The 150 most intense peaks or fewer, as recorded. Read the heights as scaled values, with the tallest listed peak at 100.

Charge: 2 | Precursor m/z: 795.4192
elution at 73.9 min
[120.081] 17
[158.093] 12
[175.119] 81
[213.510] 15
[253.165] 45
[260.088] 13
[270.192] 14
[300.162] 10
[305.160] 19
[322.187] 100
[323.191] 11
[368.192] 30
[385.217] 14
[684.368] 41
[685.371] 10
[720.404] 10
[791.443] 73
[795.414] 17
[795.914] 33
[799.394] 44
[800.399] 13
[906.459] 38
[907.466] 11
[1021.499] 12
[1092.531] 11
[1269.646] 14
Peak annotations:
| m/z | ion |
|---|---|
| 175.119 | y1 +R |
| 322.187 | y2 +F |
| 720.404 | y6 |
| 791.443 | y7 +A |
| 906.459 | y8 +D |
| 1021.499 | y9 +D |
| 1092.531 | y10 +A |
| 270.192 | b2 +LR |
| 385.217 | b3 +D |
| 684.368 | b6 +IAD |
| 799.394 | b7 +D |
| 158.093 | y1-NH3 |
| 305.160 | y2-NH3 |
| 253.165 | b2-NH3 |
| 368.192 | b3-NH3 |
| 795.414 | precursor++ |
| 120.081 | F immonium |
| 323.191 | y2 M+1 |
| 685.371 | b6 M+1 |
| 800.399 | b7 M+1 |
| 907.466 | y8 M+1 |
Assignment: LRDIADDAVLGEFR, 99%
Molecular formula: C69H112N20O23
Calculated mass: 1588.8209 Da
Precursor mass error: +1.8 ppm
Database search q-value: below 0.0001
Protein: Transcription termination/antitermination protein NusA (nusA, A0A147EXU5)
Location: 99-112
Order taken from the database: L1-R2, V9-E12

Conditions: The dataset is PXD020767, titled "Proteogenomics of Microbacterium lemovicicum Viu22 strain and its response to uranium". Organism: Microbacterium sp. LEw-1055. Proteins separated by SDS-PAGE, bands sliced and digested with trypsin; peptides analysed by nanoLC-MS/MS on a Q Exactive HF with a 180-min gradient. Conditions of this sample: strain: Viu22. Enzyme used for proteolysis: trypsin. The spectra were recorded on Q Exactive HF.